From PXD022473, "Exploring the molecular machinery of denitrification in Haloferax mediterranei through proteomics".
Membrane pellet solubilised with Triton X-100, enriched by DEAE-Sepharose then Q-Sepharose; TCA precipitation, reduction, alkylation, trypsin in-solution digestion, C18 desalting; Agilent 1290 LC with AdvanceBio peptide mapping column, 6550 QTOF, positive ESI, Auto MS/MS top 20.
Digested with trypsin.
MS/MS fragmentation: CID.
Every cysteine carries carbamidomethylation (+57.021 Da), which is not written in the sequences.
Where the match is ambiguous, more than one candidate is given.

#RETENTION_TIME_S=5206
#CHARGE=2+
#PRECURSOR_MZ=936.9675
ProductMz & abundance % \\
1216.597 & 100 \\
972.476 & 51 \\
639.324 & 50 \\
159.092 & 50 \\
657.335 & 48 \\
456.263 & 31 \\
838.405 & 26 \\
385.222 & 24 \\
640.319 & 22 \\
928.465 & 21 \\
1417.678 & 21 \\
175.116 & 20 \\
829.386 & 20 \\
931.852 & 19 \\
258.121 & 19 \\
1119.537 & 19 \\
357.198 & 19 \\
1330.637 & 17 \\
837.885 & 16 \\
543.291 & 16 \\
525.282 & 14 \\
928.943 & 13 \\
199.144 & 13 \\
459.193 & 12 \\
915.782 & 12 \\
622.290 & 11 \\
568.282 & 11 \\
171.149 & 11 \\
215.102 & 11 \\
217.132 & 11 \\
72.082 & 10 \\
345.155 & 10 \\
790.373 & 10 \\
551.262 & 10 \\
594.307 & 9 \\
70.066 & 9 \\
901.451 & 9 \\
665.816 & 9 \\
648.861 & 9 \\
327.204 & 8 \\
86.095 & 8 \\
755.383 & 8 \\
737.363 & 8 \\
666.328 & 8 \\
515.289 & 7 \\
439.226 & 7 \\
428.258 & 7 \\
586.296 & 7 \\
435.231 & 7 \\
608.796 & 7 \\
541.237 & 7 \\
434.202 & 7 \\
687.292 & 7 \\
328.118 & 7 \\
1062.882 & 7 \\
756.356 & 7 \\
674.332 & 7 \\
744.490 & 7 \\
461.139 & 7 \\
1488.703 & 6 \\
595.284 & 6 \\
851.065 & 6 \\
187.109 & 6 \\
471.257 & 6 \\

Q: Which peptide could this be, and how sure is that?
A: VVWASNPFPTTSFTYR
Probability correct: 99%

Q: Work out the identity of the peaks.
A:
- immonium P, 70.066
- immonium V, 72.082
- immonium W, 159.092
- a2, 171.149
- y1, 175.116
- b2, 199.144
- int. WA, 258.121
- int. WAS, 345.155
- b3, 385.222
- y3, 439.226
- b4, 456.263
- int. WASN, 459.193
- b5-H2O, 525.282
- b5, 543.291
- y9-H2O 2+, 551.262
- y4-H2O, 568.282
- y4, 586.296
- y10 2+, 608.796
- b6-H2O, 639.324
- b6, 657.335
- y11 2+, 665.816
- b7-NH3, 737.363
- y6-H2O, 756.356
- y14-NH3 2+, 829.386
- y14 2+, 837.885
- b8, 901.451
- precursor-NH3 2+, 928.465
- y8, 972.476
- y9, 1119.537
- y10, 1216.597
- y11, 1330.637
- y12, 1417.678
- y13, 1488.703